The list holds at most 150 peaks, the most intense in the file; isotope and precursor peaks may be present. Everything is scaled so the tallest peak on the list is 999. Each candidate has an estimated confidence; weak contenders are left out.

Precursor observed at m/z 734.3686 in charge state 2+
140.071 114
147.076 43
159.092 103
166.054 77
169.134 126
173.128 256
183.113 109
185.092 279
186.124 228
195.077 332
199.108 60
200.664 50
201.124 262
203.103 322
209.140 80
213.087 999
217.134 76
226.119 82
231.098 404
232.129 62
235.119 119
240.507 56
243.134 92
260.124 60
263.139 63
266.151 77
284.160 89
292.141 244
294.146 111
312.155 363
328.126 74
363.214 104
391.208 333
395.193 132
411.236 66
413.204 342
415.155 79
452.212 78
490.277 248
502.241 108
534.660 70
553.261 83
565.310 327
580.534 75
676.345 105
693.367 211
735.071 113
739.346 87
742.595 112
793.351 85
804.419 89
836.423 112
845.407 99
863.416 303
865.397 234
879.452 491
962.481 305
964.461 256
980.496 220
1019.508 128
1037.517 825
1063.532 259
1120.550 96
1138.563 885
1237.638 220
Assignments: 159.092: imm W, 173.128: TV-CO internal, 183.113: TV-H2O internal, 201.124: TV internal, 203.103: a2, 213.087: b2-H2O, 231.098: b2, 235.119: PH internal, 260.124: TGT internal, 292.141: GPH internal, 312.155: b3-H2O, 391.208: GPHV internal, 411.236: y4, 413.204: b4-H2O, 565.310: y6, 676.345: y7-NH3, 693.367: y7, 879.452: y8, 962.481: y9-H2O, 980.496: y9, 1019.508: y10-H2O, 1037.517: y10, 1120.550: y11-H2O, 1138.563: y11, 1237.638: y12
Putative peptide: ETVTGTWQGPHVVG (prob. 0.99)
Elemental formula: C65H98N18O21
Intensity explained: 61%
Bonds covered: 8 of 13
Species: Mus musculus
Measured neutral mass: 1466.723 Da

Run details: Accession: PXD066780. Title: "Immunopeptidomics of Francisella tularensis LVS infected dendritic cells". The study identifies MHC class II peptides from Francisella tularensis presented by mouse bone marrow-derived dendritic cells infected with the LVS strain or its dsbA deletion mutant, with lipopolysaccharide-stimulated uninfected cells as controls. It also compares the proteomes of in vitro cultured LVS and LVS dsbA mutant bacteria by label-free quantitation. No protease digestion was performed before the peptides were measured. Which instrument? Q Exactive.